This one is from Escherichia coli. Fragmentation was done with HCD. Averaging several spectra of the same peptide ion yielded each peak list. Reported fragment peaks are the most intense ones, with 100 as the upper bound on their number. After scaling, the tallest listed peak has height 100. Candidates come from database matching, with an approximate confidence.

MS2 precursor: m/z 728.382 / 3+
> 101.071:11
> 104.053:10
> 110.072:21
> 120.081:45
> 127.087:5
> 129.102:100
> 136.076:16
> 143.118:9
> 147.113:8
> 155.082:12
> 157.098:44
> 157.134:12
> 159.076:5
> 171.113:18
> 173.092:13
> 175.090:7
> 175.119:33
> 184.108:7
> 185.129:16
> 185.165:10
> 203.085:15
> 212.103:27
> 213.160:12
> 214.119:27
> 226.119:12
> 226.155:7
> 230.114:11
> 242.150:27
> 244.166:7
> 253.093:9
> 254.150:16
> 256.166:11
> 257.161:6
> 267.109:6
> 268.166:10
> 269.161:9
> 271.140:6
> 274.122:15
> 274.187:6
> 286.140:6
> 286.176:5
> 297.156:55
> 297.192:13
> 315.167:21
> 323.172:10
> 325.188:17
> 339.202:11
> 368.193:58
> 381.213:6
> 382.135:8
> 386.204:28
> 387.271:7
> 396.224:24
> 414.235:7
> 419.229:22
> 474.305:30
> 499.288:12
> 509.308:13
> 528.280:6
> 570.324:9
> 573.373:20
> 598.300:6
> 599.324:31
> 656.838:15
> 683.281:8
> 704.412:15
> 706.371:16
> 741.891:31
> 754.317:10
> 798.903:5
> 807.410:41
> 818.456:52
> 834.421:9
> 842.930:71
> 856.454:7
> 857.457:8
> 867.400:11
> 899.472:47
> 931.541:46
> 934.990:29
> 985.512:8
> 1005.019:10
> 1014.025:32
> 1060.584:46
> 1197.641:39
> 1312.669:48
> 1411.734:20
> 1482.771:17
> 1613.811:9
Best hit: [Carbamyl]-LGTALAMAVDHEINMVSLVR (prob. 99%)
Mods: carbamylation on the N-terminus
Elemental formula: C93H159N27O29S2
Calculated monoisotopic mass: 2182.1238 Da
Intensity explained: 79%
Cleavages seen: 19 of 19
Source protein: NADH-quinone oxidoreductase subunit F (nuoF, P31979)
Organism: Escherichia coli
Order not shown by the fragments: none
Labelled peaks: Imm-M = 104.053, Imm-H = 110.072, a1 = 129.102, AV-CO internal = 143.118, TA-H2O internal = 155.082, b1 = 157.098, AL-CO internal = 157.134, GT internal = 159.076, AV internal = 171.113, TA internal = 173.092, AM-CO internal = 175.090, y1 = 175.119, AL internal = 185.129, LV-CO internal = 185.165, AM internal = 203.085, GTA-H2O internal = 212.103, LV internal = 213.160, b2 = 214.119, GTA internal = 230.114, DH internal = 253.093, ALA internal = 256.166, y2-NH3 = 257.161, HE internal = 267.109, TAL-H2O internal = 268.166, AMA internal = 274.122, y2 = 274.187, AVD internal = 286.140, TAL internal = 286.176, b3-H2O = 297.156, b3 = 315.167, b4-H2O = 368.193, DHE internal = 382.135, b4 = 386.204, y3 = 387.271, y4 = 474.305, b5 = 499.288, b6 = 570.324, y5 = 573.373, y10++ = 599.324, y11++ = 656.838, y6 = 704.412, y12++ = 706.371, y13++ = 741.891, y14-NH3++ = 798.903, y14++ = 807.410, y7 = 818.456, y15-NH3++ = 834.421, y15++ = 842.930, y16++ = 899.472, y8 = 931.541, y17++ = 934.990, y18++ = 985.512, b19++ = 1005.019, y19++ = 1014.025, y9 = 1060.584, y10 = 1197.641, y11 = 1312.669, y12 = 1411.734, y13 = 1482.771, y14 = 1613.811